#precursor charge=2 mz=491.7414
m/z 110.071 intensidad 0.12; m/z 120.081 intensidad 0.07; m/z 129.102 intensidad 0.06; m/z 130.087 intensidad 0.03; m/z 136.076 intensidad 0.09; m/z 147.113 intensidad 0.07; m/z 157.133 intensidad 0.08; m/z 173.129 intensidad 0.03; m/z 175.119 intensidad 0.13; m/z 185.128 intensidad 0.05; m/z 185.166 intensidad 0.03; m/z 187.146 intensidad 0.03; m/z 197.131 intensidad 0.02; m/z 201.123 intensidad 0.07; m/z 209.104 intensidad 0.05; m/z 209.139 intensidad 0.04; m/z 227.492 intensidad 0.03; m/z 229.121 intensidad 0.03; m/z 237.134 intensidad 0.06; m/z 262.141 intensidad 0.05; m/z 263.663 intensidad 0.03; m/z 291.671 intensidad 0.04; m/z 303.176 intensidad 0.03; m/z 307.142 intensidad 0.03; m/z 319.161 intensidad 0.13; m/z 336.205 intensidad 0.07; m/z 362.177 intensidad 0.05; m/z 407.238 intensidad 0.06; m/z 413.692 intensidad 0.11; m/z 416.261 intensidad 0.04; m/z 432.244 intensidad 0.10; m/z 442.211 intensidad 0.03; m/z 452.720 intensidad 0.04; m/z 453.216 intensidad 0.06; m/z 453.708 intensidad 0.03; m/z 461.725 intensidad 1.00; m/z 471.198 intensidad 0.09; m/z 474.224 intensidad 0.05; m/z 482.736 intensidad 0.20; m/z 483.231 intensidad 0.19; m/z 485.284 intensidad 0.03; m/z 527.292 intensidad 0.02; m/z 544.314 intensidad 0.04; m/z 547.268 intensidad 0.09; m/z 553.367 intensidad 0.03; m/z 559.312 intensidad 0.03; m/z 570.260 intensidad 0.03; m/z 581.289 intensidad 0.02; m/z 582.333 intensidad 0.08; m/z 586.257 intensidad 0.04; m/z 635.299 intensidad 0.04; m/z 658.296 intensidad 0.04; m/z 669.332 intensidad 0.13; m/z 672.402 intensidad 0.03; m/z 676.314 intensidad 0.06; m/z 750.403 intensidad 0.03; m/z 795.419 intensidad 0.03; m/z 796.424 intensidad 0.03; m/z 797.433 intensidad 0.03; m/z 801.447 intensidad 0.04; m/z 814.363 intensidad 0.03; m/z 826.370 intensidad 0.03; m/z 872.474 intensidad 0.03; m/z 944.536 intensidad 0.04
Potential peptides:
1. VPDVHGAC(cam)K - 35%
2. other - 65%
Assignments:
110.071 imm(H)
129.102 y1-H2O+
130.087 y1-NH3+
147.113 y1+
197.131 b2+
307.142 y2+
442.211 y8++
482.736 precursor-H2O++
483.231 precursor-NH3++

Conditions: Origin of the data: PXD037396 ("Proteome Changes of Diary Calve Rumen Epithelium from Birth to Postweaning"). The sample derives from Bos taurus. Sample conditions: strain: Holstein; material: rumen epithelium. Enzyme: trypsin. MS2 spectra: HCD, acquired on Q Exactive HF.